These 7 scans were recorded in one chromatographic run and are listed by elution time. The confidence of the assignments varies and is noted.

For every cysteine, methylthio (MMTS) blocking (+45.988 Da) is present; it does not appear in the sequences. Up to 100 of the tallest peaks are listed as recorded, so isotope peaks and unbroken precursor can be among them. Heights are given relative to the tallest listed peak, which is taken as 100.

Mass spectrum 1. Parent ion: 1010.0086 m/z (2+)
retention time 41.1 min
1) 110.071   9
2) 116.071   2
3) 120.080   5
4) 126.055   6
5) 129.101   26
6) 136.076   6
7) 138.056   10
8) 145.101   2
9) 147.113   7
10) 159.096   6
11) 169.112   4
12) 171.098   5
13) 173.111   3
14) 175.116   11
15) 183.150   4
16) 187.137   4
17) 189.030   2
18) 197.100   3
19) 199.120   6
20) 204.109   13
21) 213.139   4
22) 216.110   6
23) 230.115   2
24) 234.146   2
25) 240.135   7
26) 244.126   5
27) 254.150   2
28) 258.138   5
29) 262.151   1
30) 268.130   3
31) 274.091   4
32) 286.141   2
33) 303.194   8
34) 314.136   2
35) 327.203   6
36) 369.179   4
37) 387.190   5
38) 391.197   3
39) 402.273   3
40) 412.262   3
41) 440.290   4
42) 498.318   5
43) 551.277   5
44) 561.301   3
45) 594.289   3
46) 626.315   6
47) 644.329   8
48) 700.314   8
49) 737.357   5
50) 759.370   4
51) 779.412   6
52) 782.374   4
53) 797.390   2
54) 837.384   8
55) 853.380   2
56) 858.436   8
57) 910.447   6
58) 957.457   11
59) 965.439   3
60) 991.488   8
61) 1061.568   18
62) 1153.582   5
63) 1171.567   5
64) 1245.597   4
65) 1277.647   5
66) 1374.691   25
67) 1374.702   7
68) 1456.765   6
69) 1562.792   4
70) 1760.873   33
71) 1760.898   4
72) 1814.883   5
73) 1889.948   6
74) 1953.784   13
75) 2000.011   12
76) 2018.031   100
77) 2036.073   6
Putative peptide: KEPTSTPTDPVKWCVVGK as its M+1 isotope
Certainty: 0.99
Peaks accounted for: 2018.031: parent; 1760.873: y16; 1374.691: y12; 1061.568: y9; 957.457: b9; 644.329: b6; 240.135: b2-H2O; 147.113: y1; 327.203: a3; 1889.948: y17; 626.315: b6-H2O; 1153.582: b11; 737.357: y6; 1814.883: b16; 551.277: y5; 387.190: internal-PTST; 1277.647: y11; 1562.792: y14; 759.370: internal-PVKWCV; 268.130: internal-PTS-H2O; 402.273: y4; 314.136: internal-PTD; 286.141: internal-PTS

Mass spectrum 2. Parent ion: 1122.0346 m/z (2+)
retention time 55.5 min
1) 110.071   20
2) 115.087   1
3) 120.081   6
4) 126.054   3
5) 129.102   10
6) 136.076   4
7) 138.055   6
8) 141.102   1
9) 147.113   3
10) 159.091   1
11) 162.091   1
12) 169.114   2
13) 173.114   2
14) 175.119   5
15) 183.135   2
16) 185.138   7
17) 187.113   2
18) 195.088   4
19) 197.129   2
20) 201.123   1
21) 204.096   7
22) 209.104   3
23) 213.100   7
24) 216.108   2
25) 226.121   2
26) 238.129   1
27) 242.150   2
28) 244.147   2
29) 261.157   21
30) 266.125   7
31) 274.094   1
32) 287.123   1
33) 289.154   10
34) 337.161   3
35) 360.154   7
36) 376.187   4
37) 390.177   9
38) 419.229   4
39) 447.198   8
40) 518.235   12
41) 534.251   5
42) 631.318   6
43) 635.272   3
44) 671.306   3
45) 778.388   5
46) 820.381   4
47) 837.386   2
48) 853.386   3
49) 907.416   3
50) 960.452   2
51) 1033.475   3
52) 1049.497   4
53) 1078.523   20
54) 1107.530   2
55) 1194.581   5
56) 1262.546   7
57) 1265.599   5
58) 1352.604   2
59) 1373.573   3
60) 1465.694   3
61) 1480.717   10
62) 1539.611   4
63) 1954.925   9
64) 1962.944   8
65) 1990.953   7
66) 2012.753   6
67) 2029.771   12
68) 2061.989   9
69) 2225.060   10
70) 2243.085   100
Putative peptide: (+26)-YVSSGDKGSAASESLFIAGHAY
Certainty: 0.90
Peaks accounted for: 261.157: a2; 110.071: imm H; 518.235: y5; 1480.717: y15; 289.154: b2; 1954.925: y20; 2061.989: b21; 390.177: y3; 447.198: y4; 1990.953: b20; 266.125: internal-AGH; 120.081: imm F; 631.318: y6; 1265.599: y12; 778.388: y7; 1194.581: y11; 136.076: imm Y; 1049.497: b11; 376.187: b3; 820.381: b8; 1465.694: b15; 635.272: b6; 337.161: internal-AGHA; 907.416: b9; 1107.530: y10; 1352.604: b14; 960.452: b10-H2O; 242.150: internal-IAG; 162.091: a1

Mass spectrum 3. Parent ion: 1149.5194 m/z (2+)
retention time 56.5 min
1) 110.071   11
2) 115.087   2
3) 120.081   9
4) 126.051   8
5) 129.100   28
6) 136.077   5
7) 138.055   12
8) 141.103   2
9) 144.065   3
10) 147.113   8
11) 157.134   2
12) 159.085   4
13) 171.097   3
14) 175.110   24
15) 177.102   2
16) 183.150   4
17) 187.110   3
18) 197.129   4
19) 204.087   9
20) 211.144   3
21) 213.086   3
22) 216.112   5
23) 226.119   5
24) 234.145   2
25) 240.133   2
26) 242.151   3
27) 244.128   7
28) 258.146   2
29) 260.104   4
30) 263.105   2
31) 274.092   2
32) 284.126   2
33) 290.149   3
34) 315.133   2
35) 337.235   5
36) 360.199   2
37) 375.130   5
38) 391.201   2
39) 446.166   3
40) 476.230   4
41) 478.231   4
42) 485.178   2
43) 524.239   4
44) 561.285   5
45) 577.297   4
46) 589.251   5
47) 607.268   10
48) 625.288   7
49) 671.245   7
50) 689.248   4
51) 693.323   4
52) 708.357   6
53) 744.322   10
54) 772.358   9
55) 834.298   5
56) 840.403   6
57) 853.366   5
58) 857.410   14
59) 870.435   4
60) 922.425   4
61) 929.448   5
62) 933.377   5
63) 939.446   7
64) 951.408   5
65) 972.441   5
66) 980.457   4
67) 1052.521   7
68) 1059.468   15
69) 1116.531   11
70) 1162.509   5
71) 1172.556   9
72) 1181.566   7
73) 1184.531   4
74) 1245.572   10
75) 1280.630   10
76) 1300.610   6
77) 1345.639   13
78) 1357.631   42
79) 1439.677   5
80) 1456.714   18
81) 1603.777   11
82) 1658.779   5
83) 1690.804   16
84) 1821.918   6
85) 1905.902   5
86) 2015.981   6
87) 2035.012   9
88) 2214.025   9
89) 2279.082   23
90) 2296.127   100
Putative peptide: FDKSQ(deam)SFVGQISDLHMWDR as its M+1 isotope
Certainty: 0.90
Protein: Pentraxin family member (EOD39_13705, A0A662YMV0)
Peaks accounted for: 1357.631: y11; 1456.714: y12; 1690.804: b15; 1059.468: y8; 857.410: y6; 110.071: imm H; 1603.777: y13; 607.268: b5; 744.322: y5; 1172.556: y9; 2035.012: y17; 120.081: imm F; 1300.610: y10; 1439.677: y12-NH3; 972.441: y7; 589.251: b5-H2O; 476.230: y3; 922.425: b8-H2O; 980.457: b9-NH3; 478.231: b4; 290.149: y2; 391.201: b3; 263.105: b2

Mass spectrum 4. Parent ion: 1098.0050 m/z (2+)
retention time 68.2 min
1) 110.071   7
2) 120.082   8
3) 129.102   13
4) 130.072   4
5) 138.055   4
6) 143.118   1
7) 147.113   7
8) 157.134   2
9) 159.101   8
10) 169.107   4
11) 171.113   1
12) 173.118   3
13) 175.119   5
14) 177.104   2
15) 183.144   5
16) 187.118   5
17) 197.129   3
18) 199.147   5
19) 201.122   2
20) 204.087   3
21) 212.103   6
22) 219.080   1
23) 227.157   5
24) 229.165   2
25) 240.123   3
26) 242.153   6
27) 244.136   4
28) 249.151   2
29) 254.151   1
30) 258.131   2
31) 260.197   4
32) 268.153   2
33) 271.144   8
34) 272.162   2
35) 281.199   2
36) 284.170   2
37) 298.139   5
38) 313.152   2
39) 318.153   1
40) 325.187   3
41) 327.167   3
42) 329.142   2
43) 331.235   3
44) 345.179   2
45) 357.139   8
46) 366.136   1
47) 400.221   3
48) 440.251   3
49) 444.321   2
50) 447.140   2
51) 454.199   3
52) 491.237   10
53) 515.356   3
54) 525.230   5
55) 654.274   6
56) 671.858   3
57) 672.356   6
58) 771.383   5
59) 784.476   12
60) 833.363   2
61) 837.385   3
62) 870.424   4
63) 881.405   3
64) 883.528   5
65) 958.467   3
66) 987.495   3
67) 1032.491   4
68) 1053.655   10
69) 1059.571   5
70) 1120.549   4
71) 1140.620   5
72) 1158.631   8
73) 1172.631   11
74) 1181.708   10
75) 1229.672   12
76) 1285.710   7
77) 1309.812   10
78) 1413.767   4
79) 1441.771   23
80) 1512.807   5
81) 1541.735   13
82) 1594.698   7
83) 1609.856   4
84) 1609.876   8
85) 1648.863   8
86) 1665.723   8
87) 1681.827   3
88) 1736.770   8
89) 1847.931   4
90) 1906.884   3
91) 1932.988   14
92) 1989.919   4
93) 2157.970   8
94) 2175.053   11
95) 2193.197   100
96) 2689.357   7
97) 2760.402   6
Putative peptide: (+26)-TDNPAECYGGTEEQLALAIK
Certainty: 0.40
Runners-up: anything else, 0.60
Peaks accounted for: 1541.735: y14; 129.102: y1-H2O; 1229.672: y12; 357.139: b3; 147.113: y1; 654.274: b6; 771.383: y14²⁺; 525.230: b5; 260.197: y2; 515.356: y5; 331.235: y3; 454.199: b4; 329.142: a3; 444.321: y4

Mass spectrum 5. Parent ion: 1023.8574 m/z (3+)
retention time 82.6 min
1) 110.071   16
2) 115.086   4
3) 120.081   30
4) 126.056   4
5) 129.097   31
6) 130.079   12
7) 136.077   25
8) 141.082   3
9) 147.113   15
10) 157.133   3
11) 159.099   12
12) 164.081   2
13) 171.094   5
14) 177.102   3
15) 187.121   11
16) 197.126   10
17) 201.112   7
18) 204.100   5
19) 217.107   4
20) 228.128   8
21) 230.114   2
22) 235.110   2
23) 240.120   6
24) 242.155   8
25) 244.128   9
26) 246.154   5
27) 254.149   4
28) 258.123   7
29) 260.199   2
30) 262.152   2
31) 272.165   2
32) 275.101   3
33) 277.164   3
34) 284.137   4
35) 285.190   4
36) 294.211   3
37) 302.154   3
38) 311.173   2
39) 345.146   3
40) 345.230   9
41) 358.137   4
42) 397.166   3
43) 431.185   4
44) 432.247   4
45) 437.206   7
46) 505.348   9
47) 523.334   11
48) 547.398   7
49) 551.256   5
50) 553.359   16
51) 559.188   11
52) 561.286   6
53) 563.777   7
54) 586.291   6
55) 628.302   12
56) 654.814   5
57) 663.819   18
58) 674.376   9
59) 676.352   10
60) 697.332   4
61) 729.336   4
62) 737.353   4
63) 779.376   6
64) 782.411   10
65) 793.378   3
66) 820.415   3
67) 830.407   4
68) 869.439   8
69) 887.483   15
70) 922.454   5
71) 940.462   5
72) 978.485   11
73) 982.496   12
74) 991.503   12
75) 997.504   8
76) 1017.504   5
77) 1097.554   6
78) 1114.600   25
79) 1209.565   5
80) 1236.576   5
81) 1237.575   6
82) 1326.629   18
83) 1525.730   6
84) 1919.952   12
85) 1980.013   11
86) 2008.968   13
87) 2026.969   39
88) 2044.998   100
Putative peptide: SVQDRPVSQEEALSAMNLNLNVLEDAVK
Certainty: 0.90
Peaks accounted for: 1114.600: y10; 663.819: b12²⁺; 1326.629: b12; 887.483: y8; 147.113: y1; 628.302: b11²⁺; 978.485: b18²⁺; 782.411: b7; 674.376: y6; 869.439: b8; 997.504: b9; 563.777: b10²⁺; 561.286: y5; 1237.575: b11-H2O; 586.291: b5; 654.814: b12-H2O²⁺; 432.247: y4

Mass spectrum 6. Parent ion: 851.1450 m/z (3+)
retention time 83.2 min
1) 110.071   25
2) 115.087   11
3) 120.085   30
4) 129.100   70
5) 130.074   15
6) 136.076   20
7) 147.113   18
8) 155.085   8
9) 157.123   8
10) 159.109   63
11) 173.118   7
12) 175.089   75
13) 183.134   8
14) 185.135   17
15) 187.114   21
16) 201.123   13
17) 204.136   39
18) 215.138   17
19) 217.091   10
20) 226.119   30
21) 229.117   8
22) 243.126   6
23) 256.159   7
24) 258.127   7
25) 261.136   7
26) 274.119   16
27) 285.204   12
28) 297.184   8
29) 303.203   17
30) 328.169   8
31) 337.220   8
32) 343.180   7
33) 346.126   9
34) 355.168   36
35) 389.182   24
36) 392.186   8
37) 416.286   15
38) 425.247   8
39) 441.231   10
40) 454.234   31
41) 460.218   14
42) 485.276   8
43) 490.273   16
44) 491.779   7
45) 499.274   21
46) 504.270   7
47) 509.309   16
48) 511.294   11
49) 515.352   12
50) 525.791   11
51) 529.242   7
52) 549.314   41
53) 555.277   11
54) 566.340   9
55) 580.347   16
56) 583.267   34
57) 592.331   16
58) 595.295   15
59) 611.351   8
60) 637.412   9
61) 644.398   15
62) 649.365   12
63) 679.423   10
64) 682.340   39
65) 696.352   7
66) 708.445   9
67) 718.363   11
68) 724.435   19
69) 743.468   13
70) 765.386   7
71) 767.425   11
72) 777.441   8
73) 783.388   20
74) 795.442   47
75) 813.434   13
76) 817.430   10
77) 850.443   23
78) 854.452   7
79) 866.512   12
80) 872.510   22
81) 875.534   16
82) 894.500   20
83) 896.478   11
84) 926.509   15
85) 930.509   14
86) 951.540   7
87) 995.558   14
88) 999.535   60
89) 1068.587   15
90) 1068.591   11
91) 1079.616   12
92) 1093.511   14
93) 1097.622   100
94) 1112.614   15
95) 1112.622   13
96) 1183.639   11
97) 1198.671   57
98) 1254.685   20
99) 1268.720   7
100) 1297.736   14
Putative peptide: SVW(ox)ASKPGGLLAAVTPQEVEVLVGK
Certainty: 0.70
Runners-up: anything else, 0.30
Peaks accounted for: 1097.622: y10; 999.535: b10; 1198.671: y11; 549.314: y10²⁺; 682.340: internal-PQEVEV; 204.136: y2; 389.182: b3; 872.510: y8; 1254.685: b13; 147.113: y1; 303.203: y3; 509.309: internal-PGGLLA; 592.331: b12²⁺; 1112.614: b11; 416.286: y4; 644.398: y6; 1297.736: y12; 460.218: b4; 743.468: y7; 1079.616: y10-H2O; 515.352: y5; 649.365: y12²⁺; 767.425: b16-H2O²⁺; 1183.639: b12; 896.478: b18-NH3²⁺; 491.779: y9-H2O²⁺; 529.242: b5-H2O

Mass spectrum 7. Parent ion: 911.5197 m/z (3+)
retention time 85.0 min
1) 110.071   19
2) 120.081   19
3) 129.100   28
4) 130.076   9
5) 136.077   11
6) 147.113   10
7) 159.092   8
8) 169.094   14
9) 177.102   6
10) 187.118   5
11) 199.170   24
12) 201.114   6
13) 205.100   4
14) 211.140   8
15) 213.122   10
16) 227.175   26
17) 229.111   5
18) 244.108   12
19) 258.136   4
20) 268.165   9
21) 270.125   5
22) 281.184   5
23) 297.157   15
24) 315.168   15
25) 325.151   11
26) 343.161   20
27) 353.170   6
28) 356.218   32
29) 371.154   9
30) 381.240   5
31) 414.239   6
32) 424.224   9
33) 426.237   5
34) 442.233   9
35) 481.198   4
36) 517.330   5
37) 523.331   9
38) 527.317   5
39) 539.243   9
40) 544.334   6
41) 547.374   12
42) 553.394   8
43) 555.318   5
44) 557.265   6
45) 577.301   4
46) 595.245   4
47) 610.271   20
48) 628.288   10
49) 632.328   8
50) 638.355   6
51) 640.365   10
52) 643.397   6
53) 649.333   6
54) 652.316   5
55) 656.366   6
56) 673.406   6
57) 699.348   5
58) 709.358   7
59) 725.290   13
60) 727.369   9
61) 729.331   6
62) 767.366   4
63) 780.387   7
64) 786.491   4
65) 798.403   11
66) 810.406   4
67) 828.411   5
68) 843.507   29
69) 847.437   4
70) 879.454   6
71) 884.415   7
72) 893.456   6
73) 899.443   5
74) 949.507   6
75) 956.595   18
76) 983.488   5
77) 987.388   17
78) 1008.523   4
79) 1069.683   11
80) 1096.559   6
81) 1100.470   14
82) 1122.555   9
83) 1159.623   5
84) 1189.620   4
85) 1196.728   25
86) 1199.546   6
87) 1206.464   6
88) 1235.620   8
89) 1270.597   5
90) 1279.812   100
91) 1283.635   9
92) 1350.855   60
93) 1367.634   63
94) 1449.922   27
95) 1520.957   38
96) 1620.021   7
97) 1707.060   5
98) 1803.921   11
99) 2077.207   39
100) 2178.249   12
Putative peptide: no confident match

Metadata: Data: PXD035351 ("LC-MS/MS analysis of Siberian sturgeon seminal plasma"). Organism(s): Acipenser baerii. Digestion enzyme: trypsin. Tandem mass spectra were obtained on Orbitrap Exploris 480.